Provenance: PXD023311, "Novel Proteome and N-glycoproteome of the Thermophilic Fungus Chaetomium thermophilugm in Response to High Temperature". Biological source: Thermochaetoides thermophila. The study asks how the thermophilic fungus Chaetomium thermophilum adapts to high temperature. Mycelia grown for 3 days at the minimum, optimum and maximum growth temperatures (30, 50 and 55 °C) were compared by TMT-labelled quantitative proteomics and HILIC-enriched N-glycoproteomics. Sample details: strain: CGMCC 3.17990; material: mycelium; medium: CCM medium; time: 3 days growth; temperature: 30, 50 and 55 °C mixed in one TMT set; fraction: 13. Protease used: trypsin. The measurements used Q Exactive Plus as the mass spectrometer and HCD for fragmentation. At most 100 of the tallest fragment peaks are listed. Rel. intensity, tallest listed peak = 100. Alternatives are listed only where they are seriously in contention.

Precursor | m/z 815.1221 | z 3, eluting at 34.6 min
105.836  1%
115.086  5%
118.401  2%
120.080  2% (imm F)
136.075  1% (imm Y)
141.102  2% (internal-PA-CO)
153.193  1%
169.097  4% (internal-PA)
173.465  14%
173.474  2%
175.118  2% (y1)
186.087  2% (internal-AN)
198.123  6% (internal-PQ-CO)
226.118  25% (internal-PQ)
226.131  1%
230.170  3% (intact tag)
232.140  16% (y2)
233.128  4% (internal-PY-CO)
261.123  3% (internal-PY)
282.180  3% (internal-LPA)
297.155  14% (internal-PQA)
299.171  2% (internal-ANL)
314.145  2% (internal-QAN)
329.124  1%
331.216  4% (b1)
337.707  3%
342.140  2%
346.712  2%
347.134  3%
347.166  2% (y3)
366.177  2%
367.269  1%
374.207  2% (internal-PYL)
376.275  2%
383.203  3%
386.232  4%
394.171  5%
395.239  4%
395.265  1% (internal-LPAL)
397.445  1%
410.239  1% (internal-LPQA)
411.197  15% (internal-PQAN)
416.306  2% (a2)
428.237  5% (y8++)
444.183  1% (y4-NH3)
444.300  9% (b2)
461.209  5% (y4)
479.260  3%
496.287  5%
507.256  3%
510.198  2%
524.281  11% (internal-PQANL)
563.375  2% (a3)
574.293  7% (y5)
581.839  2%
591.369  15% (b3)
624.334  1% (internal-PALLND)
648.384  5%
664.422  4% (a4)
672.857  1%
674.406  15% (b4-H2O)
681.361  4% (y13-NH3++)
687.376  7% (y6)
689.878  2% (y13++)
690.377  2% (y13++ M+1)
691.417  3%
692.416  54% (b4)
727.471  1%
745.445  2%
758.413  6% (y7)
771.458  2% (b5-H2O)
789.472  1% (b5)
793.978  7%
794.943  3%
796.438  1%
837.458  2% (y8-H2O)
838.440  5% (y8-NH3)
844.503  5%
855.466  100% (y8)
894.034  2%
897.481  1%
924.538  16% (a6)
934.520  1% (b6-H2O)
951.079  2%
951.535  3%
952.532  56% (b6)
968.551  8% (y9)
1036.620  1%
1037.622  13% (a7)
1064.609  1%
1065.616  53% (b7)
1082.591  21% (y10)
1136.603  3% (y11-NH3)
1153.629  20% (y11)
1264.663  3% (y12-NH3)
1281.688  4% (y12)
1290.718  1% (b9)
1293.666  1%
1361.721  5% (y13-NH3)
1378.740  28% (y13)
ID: (+229.16)-TLFTPYLPQANLPALLNDGR, confident
Elemental formula: C110[13C]4H180N27[15N]O31
Matched intensity: 84%
Backbone bonds with an ion: 19 of 19
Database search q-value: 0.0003
Precursor neutral mass: 2442.344 Da